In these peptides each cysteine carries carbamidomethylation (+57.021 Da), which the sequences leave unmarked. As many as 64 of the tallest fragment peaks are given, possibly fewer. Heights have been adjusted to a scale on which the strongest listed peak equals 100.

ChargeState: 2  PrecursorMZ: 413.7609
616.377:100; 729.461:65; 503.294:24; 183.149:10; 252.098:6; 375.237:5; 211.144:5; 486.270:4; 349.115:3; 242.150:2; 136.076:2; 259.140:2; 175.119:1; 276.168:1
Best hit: PLLQVTR
Probability: 0.99
Mods: none
Molecular formula: C37H67N11O10
Explained intensity: 95%
Backbone bonds with an ion: 6 of 6
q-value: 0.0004
Observed mass: 825.507 Da
Assignments: 616.377 (y5), 729.461 (y6), 503.294 (y4), 183.149 (a2), 375.237 (y3), 211.144 (b2), 486.270 (y4-NH3), 242.150 (internal-LQ), 259.140 (y2-NH3), 175.119 (y1), 276.168 (y2)

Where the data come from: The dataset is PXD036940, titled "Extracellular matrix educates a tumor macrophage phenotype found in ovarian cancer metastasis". The biological material was derived from Homo sapiens. Enzymatic digestion was performed using trypsin. Data were collected on Q Exactive.